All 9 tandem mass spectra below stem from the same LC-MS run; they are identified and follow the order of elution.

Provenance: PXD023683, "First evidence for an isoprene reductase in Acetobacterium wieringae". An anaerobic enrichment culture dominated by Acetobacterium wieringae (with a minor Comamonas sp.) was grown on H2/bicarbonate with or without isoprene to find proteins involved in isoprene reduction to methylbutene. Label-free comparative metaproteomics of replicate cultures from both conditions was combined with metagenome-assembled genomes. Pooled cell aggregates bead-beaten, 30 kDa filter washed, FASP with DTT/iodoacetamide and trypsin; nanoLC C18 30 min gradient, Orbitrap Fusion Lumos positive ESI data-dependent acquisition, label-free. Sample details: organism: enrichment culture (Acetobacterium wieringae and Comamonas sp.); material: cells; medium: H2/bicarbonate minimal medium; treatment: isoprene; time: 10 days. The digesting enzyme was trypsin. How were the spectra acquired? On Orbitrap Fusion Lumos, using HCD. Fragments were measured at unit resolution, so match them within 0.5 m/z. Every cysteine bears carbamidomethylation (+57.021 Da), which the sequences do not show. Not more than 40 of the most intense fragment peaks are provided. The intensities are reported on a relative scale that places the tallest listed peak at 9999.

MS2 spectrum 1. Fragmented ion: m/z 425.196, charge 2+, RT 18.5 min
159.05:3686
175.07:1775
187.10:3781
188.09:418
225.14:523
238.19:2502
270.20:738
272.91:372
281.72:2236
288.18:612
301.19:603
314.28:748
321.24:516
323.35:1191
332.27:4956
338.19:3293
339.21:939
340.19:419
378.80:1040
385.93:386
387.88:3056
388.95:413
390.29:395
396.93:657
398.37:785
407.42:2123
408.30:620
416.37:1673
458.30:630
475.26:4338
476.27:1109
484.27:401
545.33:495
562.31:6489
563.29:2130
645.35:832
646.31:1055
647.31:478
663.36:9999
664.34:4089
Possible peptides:
1. GETSHYR - almost certain
Elemental formula: C35H52N12O13
Ion assignments:
ion	m/z
y1	175.07
y2	338.19
y3	475.26
y4	562.31
y4^2	281.72
y5	663.36
y5^2	332.27
b2	187.10
b3	288.18
y2-NH3	321.24
y3-NH3	458.30
y4-NH3	545.33
y5-H2O	645.35
y5-NH3	646.31
y5-H2O^2	323.35
b3-H2O	270.20
a2	159.05
a5	484.27
precursor-H2O^2	416.37
y3 isotope	476.27
y4 isotope	563.29
y5 isotope	664.34

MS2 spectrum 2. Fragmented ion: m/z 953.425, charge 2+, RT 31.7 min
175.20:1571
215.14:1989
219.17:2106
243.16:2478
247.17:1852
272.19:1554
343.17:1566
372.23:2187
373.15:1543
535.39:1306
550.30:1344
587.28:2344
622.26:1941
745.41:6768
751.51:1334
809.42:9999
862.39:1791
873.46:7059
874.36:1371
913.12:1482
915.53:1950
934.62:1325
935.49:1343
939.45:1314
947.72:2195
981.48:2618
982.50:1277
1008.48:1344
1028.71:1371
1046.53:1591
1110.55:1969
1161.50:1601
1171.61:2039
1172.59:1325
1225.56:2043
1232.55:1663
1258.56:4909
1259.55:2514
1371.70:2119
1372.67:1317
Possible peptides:
1. LEEYLSYEQESQEMK - almost certain
Elemental formula: C82H124N18O32S
Ion assignments:
ion	m/z
y5	622.26
y6	751.51
y8	1008.48
y9	1171.61
y10	1258.56
y11	1371.70
b2	243.16
b3	372.23
y7-NH3	862.39
a2	215.14
y4 or b4	535.39
y9 isotope	1172.59
y10 isotope	1259.55
y11 isotope	1372.67

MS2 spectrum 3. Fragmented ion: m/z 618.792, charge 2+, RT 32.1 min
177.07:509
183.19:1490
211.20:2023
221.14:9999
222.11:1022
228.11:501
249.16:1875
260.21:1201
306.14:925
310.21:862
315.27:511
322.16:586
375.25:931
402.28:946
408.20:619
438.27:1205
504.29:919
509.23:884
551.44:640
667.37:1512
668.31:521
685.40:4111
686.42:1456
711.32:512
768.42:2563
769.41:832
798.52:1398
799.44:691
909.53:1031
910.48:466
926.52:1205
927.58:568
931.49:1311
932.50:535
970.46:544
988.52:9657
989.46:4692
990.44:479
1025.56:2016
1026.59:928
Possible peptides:
1. TFGYTYEDLK - almost certain
Elemental formula: C58H81N11O19
Ion assignments:
ion	m/z
y2	260.21
y3	375.25
y4	504.29
y5	667.37
y6	768.42
y7	931.49
y8	988.52
b2	249.16
b3	306.14
y8-H2O	970.46
a2	221.14
y5 isotope	668.31
y6 isotope	769.41
y7 isotope	932.50
y8 isotope	989.46

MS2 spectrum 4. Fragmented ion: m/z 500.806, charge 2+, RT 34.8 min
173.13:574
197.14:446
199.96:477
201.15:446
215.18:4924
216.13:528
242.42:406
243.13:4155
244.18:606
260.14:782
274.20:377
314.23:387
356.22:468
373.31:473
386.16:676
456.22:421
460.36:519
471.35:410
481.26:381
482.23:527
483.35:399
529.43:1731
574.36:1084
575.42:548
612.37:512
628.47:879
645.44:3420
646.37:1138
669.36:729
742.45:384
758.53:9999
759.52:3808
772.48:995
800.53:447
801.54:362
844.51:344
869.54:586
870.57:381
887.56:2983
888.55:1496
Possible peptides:
1. LELANSLLK - almost certain
Elemental formula: C45H81N11O14
Ion assignments:
ion	m/z
y2	260.14
y3	373.31
y4	460.36
y5	574.36
y6	645.44
y7	758.53
y8	887.56
b2	243.13
b3	356.22
b6	628.47
y8-H2O	869.54
a2	215.18
y5 isotope	575.42
y6 isotope	646.37
y7 isotope	759.52
y8 isotope	888.55

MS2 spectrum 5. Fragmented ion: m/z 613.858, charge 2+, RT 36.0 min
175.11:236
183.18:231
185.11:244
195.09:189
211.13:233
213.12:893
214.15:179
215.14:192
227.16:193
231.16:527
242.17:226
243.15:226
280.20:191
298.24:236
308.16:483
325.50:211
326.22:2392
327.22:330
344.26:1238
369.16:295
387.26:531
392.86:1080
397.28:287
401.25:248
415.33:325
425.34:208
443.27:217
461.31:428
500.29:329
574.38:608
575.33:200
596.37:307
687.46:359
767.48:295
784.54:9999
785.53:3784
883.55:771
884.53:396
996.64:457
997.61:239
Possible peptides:
1. ETLVPLITGQR - almost certain
Elemental formula: C54H95N15O17
Ion assignments:
ion	m/z
y1	175.11
y4	461.31
y5	574.38
y6	687.46
y7	784.54
y7^2	392.86
y8	883.55
y9	996.64
b2	231.16
b3	344.26
y7-NH3	767.48
b2-H2O	213.12
b3-H2O	326.22
b4-H2O	425.34
a4	415.33
y5 isotope	575.33
y7 isotope	785.53
y8 isotope	884.53
y9 isotope	997.61

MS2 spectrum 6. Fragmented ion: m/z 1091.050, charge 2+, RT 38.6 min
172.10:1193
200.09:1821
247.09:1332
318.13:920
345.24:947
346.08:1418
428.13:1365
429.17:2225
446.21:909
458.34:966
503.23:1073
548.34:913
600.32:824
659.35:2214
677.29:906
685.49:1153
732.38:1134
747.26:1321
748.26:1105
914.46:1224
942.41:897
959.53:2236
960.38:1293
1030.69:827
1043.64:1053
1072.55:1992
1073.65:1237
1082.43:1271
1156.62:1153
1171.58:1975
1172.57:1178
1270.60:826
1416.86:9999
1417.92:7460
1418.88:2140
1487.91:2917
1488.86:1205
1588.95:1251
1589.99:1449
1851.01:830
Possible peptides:
1. QAMDFTAPYLENDQVIVVK - almost certain
Elemental formula: C98H153N23O31S
Ion assignments:
ion	m/z
y3	345.24
y4	458.34
y6	685.49
y8	914.46
y9	1043.64
y10	1156.62
y12	1416.86
y13	1487.91
y14	1588.95
y16	1851.01
b2	200.09
b4	446.21
b4-H2O	428.13
b4-NH3	429.17
b6-NH3	677.29
b7-H2O	747.26
a2	172.10
y12 isotope	1417.92
y13 isotope	1488.86
y14 isotope	1589.99

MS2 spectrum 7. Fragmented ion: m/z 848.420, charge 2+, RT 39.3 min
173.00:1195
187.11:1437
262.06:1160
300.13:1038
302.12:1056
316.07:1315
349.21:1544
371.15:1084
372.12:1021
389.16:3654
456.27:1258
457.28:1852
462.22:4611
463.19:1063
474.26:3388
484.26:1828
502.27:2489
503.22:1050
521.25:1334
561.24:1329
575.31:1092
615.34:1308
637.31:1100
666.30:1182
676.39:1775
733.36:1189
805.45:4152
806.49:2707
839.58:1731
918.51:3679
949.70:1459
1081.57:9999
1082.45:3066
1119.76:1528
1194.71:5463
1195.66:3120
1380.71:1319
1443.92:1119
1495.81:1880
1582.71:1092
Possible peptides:
1. ISDGEIYIEDVLSDK - almost certain
Elemental formula: C74H118N16O29
Ion assignments:
ion	m/z
y2	262.06
y3	349.21
y4	462.22
y5	561.24
y6	676.39
y7	805.45
y8	918.51
y9	1081.57
y10	1194.71
y12	1380.71
y13	1495.81
y14	1582.71
b3	316.07
b5	502.27
b6	615.34
b5-H2O	484.26
a5	474.26
precursor-H2O^2	839.58
y4 isotope	463.19
b5 isotope	503.22
y7 isotope	806.49
y9 isotope	1082.45
y10 isotope	1195.66

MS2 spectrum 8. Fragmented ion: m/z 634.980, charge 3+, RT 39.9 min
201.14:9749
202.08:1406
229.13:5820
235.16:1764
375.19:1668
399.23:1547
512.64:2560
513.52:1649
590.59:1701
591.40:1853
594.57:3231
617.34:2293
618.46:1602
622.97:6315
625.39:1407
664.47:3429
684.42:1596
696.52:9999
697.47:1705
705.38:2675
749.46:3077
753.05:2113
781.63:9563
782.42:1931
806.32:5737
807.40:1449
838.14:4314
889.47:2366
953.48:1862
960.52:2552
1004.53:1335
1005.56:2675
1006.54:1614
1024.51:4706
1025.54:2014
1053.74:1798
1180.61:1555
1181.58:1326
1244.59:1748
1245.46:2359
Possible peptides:
1. DLLGLFGYAM[Oxidation]TSEEGKR - almost certain
Elemental formula: C83H131N21O28S
Ion assignments:
ion	m/z
y6	705.38
y7	806.32
y8	953.48
y9	1024.51
y9^2	512.64
y10^2	594.57
y11	1244.59
y11^2	622.97
y12^2	696.52
y13^2	753.05
y14^2	781.63
y15^2	838.14
b2	229.13
b4	399.23
b11-H2O	1180.61
a2	201.14
y7 isotope	807.40
y9 isotope	1025.54
b11-H2O isotope	1181.58

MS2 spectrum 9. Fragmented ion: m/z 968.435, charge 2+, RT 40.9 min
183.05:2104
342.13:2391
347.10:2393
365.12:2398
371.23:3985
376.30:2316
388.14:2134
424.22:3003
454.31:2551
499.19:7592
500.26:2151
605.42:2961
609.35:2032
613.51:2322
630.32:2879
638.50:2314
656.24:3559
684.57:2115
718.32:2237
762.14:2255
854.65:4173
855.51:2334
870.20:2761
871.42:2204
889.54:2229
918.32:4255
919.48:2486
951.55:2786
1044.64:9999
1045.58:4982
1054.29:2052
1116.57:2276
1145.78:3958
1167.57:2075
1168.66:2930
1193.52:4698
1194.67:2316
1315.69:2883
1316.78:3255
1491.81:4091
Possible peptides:
1. [Gln->pyro-Glu]-QMQQMLGSMAEINDASAK - highly likely
Elemental formula: C78H130N22O29S3
Ion assignments:
ion	m/z
y4	376.30
y6	605.42
y7	718.32
y9	918.32
y12	1193.52
b3	371.23
b4	499.19
b5	630.32
b8-NH3	870.20
b4 isotope	500.26
y9 isotope	919.48
y12 isotope	1194.67